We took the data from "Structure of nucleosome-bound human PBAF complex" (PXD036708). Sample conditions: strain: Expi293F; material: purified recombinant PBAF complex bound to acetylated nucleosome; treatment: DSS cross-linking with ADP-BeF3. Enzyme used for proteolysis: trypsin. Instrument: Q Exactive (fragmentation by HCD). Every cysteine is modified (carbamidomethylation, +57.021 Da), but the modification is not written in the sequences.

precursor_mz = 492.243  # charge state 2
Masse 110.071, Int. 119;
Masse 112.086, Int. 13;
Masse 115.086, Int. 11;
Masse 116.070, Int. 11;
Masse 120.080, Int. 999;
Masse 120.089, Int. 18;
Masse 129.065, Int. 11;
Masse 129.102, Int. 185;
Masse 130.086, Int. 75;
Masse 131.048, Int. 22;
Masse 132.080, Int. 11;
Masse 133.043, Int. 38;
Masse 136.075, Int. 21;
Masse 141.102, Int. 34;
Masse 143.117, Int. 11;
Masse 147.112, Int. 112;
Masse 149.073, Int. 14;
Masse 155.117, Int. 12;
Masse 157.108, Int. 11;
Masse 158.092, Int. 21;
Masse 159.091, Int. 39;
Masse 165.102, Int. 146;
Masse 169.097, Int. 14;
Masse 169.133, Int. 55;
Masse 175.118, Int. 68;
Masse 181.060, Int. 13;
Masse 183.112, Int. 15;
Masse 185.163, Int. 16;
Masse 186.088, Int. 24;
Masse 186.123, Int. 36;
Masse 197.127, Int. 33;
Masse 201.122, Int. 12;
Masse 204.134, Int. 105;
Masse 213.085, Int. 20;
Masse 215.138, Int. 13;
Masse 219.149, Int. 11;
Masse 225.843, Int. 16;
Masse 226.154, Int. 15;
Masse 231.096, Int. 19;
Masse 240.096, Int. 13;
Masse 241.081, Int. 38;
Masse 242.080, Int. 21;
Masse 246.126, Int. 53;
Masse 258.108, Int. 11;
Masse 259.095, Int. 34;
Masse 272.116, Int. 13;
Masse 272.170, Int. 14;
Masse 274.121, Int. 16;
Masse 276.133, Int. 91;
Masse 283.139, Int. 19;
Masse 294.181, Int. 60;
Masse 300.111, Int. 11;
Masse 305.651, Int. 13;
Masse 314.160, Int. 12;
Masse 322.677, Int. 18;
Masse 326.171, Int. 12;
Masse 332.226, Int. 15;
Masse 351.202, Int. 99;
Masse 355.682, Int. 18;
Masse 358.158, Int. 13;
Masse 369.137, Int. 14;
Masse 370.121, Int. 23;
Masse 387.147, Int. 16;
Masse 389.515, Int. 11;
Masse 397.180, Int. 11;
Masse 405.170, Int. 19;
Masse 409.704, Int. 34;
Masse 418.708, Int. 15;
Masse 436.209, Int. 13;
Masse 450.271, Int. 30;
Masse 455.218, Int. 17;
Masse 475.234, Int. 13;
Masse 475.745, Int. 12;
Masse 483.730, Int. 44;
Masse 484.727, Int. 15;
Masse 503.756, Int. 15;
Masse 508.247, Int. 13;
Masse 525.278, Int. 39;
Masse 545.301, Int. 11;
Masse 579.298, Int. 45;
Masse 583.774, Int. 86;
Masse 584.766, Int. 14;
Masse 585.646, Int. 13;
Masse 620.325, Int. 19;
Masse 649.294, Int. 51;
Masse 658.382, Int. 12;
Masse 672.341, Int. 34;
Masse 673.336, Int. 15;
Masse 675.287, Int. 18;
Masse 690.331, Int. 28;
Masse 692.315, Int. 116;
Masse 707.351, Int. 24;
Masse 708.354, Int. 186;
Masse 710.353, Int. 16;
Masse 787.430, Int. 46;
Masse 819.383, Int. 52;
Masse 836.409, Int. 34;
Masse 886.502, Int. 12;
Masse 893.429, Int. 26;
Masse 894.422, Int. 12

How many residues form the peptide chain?
Number of residues: 8.

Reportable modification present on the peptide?
Negative.

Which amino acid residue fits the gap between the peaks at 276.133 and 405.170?
The gap comes to 129.037. The residue that fits is glutamate (E), residue mass 129.043.

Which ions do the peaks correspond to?
  147.112 y1 +K
  204.134 y2 +G
  351.202 y3 +F
  450.271 y4 +V
  708.354 y6 +EE
  836.409 y7 +Q
  418.708 y7++
  276.133 b2 +FQ
  405.170 b3 +E
  129.102 y1-H2O
  130.086 y1-NH3
  186.123 y2-H2O
  409.704 y7-H2O++
  483.730 p-NH3++
  240.096 internal-QE-H2O
  258.108 internal-QE
  358.158 internal-EEV
  369.137 internal-QEE-H2O
  387.147 internal-QEE
  120.080 imm(F)

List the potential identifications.
FQEEVFGK
P(correct): 99%

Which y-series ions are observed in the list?
y1, y2, y3, y4, y6 and y7.